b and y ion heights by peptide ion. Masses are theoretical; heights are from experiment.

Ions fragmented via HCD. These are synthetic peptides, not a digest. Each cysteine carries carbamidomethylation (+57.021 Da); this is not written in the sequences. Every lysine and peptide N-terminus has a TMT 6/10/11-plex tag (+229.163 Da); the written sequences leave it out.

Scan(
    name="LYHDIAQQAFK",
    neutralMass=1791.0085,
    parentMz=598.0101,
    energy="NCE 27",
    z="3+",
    peak_mz=np.array([262.176,297.694,322.192,343.254,361.724,376.276,379.705,425.753,436.247,461.271,471.766,506.318,517.813,523.344,535.795,594.381,599.825,635.343,643.377,708.877,722.440,758.403,850.498,871.488,921.536,942.525,1070.583]),
    abundance=np.array([4,1,6,2,6,41,91,7,58,3,74,5,2,95,84,100,98,57,7,4,51,19,17,16,17,21,8]),
    annotation=["y2^2+","y3^2+","b3^2+","b1","y4^2+","y1","b4^2+","y5^2+","b5^2+","y6^2+","b6^2+","b2","y7^2+","y2","b7^2+","y3","b8^2+","b9^2+","b3","b10^2+","y4","b4","y5","b5","y6","b6","b7"]
)

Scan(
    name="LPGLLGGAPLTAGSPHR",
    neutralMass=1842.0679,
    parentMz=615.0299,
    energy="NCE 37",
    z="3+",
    peak_mz=np.array([175.119,205.119,343.254,409.231,440.307,468.257,496.263,497.328,553.284,610.413,624.321,723.497,725.369,780.518,834.985,837.540,838.453,908.577,935.506,1063.564,1120.586,1531.905]),
    abundance=np.array([29,6,49,12,1,6,5,24,29,100,30,14,63,7,3,39,15,40,66,4,8,3]),
    annotation=["y1","y3^2+","b1","y3","b2","y9^2+","y4","b3","y5","b4","y6","b5","y7","b6","b16^2+","b7","y8","b8","y9","y11","y12","b15"]
)

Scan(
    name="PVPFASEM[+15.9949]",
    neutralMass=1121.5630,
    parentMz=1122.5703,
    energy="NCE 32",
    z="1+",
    peak_mz=np.array([166.053,327.223,382.128,426.291,453.165,523.344,670.413,697.286,741.450,828.482,957.524]),
    abundance=np.array([2,4,2,100,2,2,12,5,10,5,3]),
    annotation=["y1","b1","y3","b2","y4","b3","b4","y6","b5","b6","b7"]
)

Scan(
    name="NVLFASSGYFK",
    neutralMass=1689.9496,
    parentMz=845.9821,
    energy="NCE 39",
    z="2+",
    peak_mz=np.array([344.213,376.276,443.282,523.344,556.366,686.407,703.434,743.429,774.471,830.461,861.503,917.493,948.535,988.530,1005.557,1135.599,1168.620,1248.683,1315.688,1347.751]),
    abundance=np.array([100,54,95,35,79,11,38,20,23,22,9,28,4,26,9,26,6,15,2,4]),
    annotation=["b1","y1","b2","y2","b3","y3","b4","y4","b5","y5","b6","y6","b7","y7","b8","y8","b9","y9","b10","y10"]
)

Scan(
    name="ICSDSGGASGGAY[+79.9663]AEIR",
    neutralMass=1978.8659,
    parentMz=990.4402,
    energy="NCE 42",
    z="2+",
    peak_mz=np.array([175.119,288.203,343.254,417.246,488.283,503.285,590.317,705.344,792.376,802.349,849.397,859.371,906.419,916.392,977.456,1003.424,1064.488,1074.462,1121.509,1131.483,1178.531,1188.505,1249.568,1275.536]),
    abundance=np.array([100,100,66,10,8,32,10,67,15,3,12,9,35,14,26,12,8,4,6,4,22,4,9,17]),
    annotation=["y1","y2","b1","y3","y4","b2","b3","b4","b5","y6","b6","y7","b7","y8","b8","y9","b9","y10","b10","y11","b11","y12","b12","y13"]
)

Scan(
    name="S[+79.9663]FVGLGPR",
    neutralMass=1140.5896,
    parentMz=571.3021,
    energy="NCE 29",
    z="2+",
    peak_mz=np.array([175.119,272.172,329.193,397.169,442.277,499.299,544.237,598.367,643.305,700.327,745.436,813.411,870.432]),
    abundance=np.array([25,29,60,92,19,100,6,35,64,26,72,45,36]),
    annotation=["y1","y2","y3","b1","y4","y5","b2","y6","b3","b4","y7","b5","b6"]
)